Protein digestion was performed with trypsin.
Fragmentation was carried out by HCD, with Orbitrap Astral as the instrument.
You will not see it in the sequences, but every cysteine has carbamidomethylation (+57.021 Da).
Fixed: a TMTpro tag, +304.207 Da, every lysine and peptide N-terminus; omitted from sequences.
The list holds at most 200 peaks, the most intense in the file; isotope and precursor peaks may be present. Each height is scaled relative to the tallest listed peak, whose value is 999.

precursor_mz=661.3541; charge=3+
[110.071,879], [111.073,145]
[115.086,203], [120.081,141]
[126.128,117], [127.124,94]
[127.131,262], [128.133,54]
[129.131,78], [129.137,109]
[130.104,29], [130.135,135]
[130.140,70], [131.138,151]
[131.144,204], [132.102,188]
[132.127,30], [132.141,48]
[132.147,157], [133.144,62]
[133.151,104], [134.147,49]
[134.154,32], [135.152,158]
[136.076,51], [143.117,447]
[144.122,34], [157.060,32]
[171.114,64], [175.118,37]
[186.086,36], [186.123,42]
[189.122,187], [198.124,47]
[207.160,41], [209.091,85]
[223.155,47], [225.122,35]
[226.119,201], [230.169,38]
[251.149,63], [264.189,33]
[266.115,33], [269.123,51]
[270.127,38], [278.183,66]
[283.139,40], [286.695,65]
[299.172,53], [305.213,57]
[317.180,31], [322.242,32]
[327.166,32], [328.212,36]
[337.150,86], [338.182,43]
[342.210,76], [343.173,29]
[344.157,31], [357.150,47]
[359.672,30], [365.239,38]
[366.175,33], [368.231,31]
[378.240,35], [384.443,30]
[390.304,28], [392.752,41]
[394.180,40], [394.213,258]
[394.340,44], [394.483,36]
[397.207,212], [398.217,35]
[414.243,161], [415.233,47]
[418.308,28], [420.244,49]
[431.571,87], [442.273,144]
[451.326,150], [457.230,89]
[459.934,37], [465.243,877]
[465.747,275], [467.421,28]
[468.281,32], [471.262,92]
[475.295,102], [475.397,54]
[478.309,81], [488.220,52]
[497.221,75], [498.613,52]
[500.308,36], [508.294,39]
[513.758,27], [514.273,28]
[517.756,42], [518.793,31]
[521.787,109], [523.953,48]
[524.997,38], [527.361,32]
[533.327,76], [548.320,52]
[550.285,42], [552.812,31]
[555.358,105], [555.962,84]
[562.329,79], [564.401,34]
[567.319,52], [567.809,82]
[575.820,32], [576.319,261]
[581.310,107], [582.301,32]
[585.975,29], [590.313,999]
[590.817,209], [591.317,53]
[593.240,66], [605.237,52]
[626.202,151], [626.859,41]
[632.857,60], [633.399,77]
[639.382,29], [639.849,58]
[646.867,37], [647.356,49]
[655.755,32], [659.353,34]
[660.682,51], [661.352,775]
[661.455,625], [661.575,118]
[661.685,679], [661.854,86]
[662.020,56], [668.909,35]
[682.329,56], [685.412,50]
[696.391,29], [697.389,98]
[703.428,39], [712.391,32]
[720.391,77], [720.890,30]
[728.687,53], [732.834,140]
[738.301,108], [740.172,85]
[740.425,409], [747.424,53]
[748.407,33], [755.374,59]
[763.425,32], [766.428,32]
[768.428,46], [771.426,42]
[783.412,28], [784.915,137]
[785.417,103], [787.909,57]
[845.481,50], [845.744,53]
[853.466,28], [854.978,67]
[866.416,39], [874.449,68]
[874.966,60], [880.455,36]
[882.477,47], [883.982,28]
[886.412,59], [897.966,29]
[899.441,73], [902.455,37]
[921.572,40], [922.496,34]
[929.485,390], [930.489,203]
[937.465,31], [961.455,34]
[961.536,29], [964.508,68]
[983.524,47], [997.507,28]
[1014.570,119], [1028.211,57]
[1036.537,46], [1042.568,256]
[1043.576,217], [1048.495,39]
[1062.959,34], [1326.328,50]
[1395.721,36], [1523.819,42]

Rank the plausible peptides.
HLQMDIHIFEPQGI (99%)

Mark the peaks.
110.071 -> imm(H), 111.073 -> imm(H) 13C, 120.081 -> imm(F), 126.128 -> tag reporter, 127.124 -> tag reporter, 127.131 -> tag reporter, 128.133 -> tag reporter, 129.131 -> tag reporter, 129.137 -> tag reporter, 130.135 -> tag reporter, 130.140 -> tag reporter, 131.138 -> tag reporter, 131.144 -> tag reporter, 132.141 -> tag reporter, 132.147 -> tag reporter, 133.144 -> tag reporter, 133.151 -> tag reporter, 134.147 -> tag reporter, 134.154 -> tag reporter, 135.152 -> tag reporter, 171.114 -> y2-18, 186.086 -> internal QG, 189.122 -> y2, 198.124 -> internal PQ-28, 223.155 -> internal IH-28, 226.119 -> internal PQ, 251.149 -> internal IH, 278.183 -> b2^2, 283.139 -> internal PQG, 299.172 -> y3-18, 305.213 -> intact tag, 317.180 -> y3, 342.210 -> b3^2, 366.175 -> internal DIH, 397.207 -> y4-17, 398.217 -> internal HIF, 442.273 -> b1, 465.243 -> b5^2, 465.747 -> b5^2 13C, 488.220 -> internal LQMD, 497.221 -> internal MDIH, 521.787 -> b6^2, 527.361 -> a2, 555.358 -> b2, 581.310 -> b7-18^2, 590.313 -> b7^2, 590.817 -> b7^2 13C, 591.317 -> b7^2 13C2, 646.867 -> b8^2, 661.352 -> precursor^3, 661.685 -> precursor^3 13C, 662.020 -> precursor^3 13C2, 720.391 -> b9^2, 720.890 -> b9^2 13C, 784.915 -> b10^2, 785.417 -> b10^2 13C, 929.485 -> b5, 930.489 -> b5 13C, 1014.570 -> a6, 1036.537 -> y9-17, 1042.568 -> b6, 1043.576 -> b6 13C

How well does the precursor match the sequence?
The error is -0.6 ppm relative to the theoretical m/z of 661.3545.